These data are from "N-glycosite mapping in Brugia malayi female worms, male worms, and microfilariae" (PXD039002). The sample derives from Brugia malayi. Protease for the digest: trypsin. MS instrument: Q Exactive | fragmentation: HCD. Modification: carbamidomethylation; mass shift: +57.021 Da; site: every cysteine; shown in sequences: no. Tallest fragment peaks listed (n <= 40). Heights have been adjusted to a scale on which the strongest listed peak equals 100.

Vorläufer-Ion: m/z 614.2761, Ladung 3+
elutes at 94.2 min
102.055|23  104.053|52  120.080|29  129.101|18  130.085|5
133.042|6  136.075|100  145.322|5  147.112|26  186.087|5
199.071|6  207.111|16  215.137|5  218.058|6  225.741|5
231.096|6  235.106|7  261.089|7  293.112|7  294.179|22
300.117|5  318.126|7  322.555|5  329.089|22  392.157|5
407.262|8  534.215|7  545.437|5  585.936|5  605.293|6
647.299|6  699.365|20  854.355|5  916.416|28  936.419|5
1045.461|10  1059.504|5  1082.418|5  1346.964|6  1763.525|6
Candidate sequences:
1) YATESLMEGCYELFK, probability 99%
Mods: only the fixed ones
Calculated monoisotopic mass: 1839.8059 Da
Precursor mass error: +0.3 ppm
Bonds covered: 7 of 14
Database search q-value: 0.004
Source protein: Polyprotein allergen nematode domain-containing protein (Bma-npa-1, A0A4E9FPK7)
Position in protein: 3179-3193
Organism: Brugia malayi
Observed mass: 1839.806 Da
Peak annotations:
102.055|23[E immonium]  104.053|52[M immonium]  120.080|29[F immonium]  129.101|18[y1-H2O]  130.085|5[y1-NH3]
133.042|6[C(cam) immonium]  136.075|100[Y immonium]  145.322|5[n/a]  147.112|26[y1]  186.087|5[n/a]
199.071|6[n/a]  207.111|16[a2]  215.137|5[n/a]  218.058|6[internal GC]  225.741|5[n/a]
231.096|6[internal TE]  235.106|7[b2]  261.089|7[internal ME]  293.112|7[internal YE]  294.179|22[y2]
300.117|5[internal TES-H2O]  318.126|7[internal TES]  322.555|5[n/a]  329.089|22[n/a]  392.157|5[n/a]
407.262|8[y3]  534.215|7[b5-H2O]  545.437|5[n/a]  585.936|5[n/a]  605.293|6[n/a]
647.299|6[b6-H2O]  699.365|20[y5]  854.355|5[n/a]  916.416|28[y7]  936.419|5[n/a]
1045.461|10[y8]  1059.504|5[n/a]  1082.418|5[n/a]  1346.964|6[n/a]  1763.525|6[n/a]